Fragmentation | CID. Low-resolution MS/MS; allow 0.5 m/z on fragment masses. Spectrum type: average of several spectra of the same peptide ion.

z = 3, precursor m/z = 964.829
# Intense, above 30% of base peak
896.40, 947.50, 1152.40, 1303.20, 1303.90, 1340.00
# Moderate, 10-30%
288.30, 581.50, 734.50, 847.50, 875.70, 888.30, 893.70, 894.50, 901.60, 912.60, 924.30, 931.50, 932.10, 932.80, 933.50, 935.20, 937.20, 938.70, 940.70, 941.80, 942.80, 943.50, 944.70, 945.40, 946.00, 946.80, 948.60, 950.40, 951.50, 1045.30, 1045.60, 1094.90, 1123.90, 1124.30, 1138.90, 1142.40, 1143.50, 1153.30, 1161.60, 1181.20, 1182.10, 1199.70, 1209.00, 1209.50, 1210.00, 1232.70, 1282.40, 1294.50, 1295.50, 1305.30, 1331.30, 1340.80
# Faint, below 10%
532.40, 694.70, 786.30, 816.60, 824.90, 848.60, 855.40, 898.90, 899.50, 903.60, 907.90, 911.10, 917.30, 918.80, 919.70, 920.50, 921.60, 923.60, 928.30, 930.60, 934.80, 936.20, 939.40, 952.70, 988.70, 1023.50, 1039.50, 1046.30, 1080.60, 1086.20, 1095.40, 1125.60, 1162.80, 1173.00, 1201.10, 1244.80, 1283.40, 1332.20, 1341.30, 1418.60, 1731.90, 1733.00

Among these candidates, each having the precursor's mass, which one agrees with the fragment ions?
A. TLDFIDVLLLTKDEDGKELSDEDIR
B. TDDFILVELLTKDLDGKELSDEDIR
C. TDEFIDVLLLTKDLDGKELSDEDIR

Answer: A (TLDFIDVLLLTKDEDGKELSDEDIR).

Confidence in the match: 0.99
Interpreted peaks: 288.30 y2, 532.40 y4, 581.50 y10^2, 734.50 y6, 824.90 y14^2, 847.50 y7, 848.60 y7 13C, 855.40 y22^3, 875.70 y15^2, 893.70 y23^3, 899.50 b8-H2O, 917.30 b8, 932.10 y16^2, 988.70 y17^2, 1023.50 b18^2, 1045.30 y18^2, 1094.90 y19^2, 1123.90 b20^2, 1125.60 b10-H2O, 1152.40 y20^2, 1161.60 y10, 1181.20 b21^2, 1209.00 y21^2, 1244.80 b11, 1282.40 y22^2, 1303.20 b23^2, 1340.00 y23^2, 1731.90 b15, 1733.00 b15 13C